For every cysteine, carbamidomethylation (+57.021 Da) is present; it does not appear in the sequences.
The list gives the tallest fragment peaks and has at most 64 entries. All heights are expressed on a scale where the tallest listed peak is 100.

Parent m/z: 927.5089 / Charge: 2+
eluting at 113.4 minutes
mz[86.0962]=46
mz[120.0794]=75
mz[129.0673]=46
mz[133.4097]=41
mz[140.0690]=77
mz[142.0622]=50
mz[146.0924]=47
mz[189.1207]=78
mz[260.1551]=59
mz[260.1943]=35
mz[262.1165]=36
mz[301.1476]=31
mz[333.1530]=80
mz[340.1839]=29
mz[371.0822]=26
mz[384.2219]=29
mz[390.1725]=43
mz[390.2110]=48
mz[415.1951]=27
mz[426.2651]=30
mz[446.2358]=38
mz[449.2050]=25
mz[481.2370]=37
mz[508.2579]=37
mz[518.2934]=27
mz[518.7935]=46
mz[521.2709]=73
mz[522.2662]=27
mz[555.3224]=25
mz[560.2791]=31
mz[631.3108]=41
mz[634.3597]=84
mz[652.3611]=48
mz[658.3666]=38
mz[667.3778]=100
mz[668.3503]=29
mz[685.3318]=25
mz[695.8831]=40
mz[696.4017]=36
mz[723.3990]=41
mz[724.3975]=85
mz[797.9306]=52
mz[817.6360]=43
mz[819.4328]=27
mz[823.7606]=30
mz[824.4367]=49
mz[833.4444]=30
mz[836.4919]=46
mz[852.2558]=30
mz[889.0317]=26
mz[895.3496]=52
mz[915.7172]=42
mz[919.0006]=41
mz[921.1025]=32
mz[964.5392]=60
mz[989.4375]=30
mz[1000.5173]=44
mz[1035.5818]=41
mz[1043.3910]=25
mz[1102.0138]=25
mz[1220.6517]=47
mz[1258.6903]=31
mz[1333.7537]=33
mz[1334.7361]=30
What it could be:
#1 LPEIAQALQAGQLGGFAGL (prob. 99%)
Modifications: none
Molecular formula: C84H136N22O25
Calculated monoisotopic mass: 1853.0047 Da
Error: -0.8 ppm
Matched intensity: 36%
Backbone bonds with an ion: 10 of 18
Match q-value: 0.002
Protein match: NADH dehydrogenase, subunit M (Ubiquinone) (nuoM, I3R393)
Position in protein: 198-216
Organism: Haloferax mediterranei
Observed mass: 1853.003 Da
Specificity: one end was not made by the enzyme
Ion assignments:
| m/z | ion |
|---|---|
| 189.1207 | y2 |
| 260.1551 | y3 |
| 521.2709 | y6 |
| 634.3597 | y7 |
| 819.4328 | y9 |
| 340.1839 | b3 |
| 652.3611 | b6 |
| 723.3990 | b7 |
| 836.4919 | b8 |
| 964.5392 | b9 |
| 1035.5818 | b10 |
| 1220.6517 | b12 |
| 1333.7537 | b13 |
| 919.0006 | p-NH3 2+ |
| 262.1165 | GGF internal |
| 333.1530 | GGFA internal |
| 384.2219 | IAQA internal |
| 86.0962 | immonium L/I |
| 120.0794 | immonium F |

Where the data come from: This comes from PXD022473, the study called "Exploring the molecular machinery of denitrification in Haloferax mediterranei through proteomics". Sample: Haloferax mediterranei ATCC 33500. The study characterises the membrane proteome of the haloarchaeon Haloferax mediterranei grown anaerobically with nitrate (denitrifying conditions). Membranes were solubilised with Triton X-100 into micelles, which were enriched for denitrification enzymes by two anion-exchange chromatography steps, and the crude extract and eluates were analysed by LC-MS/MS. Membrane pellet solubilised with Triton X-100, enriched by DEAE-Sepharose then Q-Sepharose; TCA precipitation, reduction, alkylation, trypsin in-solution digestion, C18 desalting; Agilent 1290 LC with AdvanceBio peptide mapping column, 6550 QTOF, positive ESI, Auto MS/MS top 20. Conditions of this sample: strain: R-4 (ATCC 33500); material: membrane fraction (detergent micelles); genotype: wild type; treatment: anaerobic with 50 mM nitrate (denitrifying); time: 6 days anaerobic incubation; medium: 20% salt water with 0.5% yeast extract; extract: Triton X-100 solubilised membrane proteins; method: reversed-phase peptide LC, positive ESI QTOF, Auto MS/MS. Proteolytic enzyme: trypsin. Method used for fragmentation: CID.